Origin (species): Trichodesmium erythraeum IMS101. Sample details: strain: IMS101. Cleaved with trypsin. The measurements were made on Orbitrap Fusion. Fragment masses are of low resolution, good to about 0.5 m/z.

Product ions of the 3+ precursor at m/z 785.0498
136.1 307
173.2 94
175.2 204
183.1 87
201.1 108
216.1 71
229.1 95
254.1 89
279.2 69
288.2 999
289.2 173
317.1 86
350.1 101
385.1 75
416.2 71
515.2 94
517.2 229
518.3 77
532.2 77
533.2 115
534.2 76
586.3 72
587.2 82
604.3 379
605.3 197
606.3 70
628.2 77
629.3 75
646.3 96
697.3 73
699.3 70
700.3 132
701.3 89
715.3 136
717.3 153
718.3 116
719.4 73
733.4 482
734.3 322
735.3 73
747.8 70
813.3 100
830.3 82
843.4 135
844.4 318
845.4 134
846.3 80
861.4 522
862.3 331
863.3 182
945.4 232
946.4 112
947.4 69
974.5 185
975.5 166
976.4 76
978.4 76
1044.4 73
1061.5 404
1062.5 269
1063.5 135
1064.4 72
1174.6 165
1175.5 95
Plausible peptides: {"MANTDLALDYALSLQESGGDIR": 0.99}
Error: +0.4 ppm
Organism: Trichodesmium erythraeum
Neutral mass: 2352.128 Da
Order taken from the database: M1-N3, T4-D5, Y10-A11, G18-D20
Peak identities: 136.1 (imm(Y)), 175.2 (y1+), 288.2 (y2+), 317.1 (b3+), 385.1 (y3-H2O+), 515.2 (b5-H2O+), 517.2 (y5+), 518.3 (y5+ isotope), 533.2 (b5+), 586.3 (y6-H2O+), 604.3 (y6+), 605.3 (y6+ isotope), 628.2 (b6-H2O+), 646.3 (b6+), 699.3 (b7-H2O+), 700.3 (b7-NH3+), 715.3 (y7-H2O+), 717.3 (b7+), 733.4 (y7+), 813.3 (b8-NH3+), 830.3 (b8+), 843.4 (y8-H2O+), 844.4 (y8-NH3+), 845.4 (y8-NH3+ isotope), 861.4 (y8+), 862.3 (y8+ isotope), 945.4 (b9+), 946.4 (b9+ isotope), 974.5 (y9+), 1044.4 (y10-NH3+), 1061.5 (y10+), 1062.5 (y10+ isotope), 1174.6 (y11+), 1175.5 (y11+ isotope)